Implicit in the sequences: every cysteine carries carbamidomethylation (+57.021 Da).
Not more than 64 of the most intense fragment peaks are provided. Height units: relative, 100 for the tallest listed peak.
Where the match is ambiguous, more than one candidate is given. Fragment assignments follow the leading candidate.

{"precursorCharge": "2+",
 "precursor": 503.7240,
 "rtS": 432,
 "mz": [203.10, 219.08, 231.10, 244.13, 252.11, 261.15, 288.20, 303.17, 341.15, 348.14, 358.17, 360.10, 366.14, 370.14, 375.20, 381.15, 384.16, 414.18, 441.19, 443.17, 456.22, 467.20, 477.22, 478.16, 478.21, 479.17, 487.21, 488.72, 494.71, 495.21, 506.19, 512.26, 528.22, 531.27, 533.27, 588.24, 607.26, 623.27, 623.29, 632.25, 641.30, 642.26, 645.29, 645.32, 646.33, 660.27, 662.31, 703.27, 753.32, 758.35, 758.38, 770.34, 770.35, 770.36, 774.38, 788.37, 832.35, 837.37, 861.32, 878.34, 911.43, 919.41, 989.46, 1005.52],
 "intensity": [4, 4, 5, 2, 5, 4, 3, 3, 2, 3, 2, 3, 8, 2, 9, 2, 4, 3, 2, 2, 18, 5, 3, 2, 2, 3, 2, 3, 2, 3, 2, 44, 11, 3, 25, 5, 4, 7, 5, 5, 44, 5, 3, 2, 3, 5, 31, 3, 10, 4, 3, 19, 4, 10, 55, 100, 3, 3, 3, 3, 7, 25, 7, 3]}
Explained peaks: y2 +NK (261.15), y3 +N (375.20), y4 +H (512.26), y5 +E (641.30), y6 +F (788.37), y7 +M (919.41), b2 +SM (219.08), b3 +F (366.14), b5 +EH (632.25), y2-17 (244.13), y3-17 (358.17), y5-18 (623.29), y6-18 (770.36), b3-18 (348.14), prec-18^2 (494.71), prec-17^2 (495.21), int(HN) (252.11), int(FEH) (414.18), int(FEHN) (528.22)
Candidates, best first:
* SMFEHNNK [0.99]
PTMs: none
Precursor error: -0.4 ppm
Matched intensity: 50%
Source protein: Dolichyl-phosphate-mannose--protein mannosyltransferase 4 (PMT4, P46971)
Residues: 551-558
Protein's organism: Saccharomyces cerevisiae
Precursor neutral mass: 1005.433 Da

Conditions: The analysed material came from Saccharomyces cerevisiae. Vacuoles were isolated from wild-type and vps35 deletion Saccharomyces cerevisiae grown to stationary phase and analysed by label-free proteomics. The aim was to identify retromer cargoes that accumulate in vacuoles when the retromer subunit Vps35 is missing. The proteins were cleaved with trypsin. The data come from timsTOF Pro.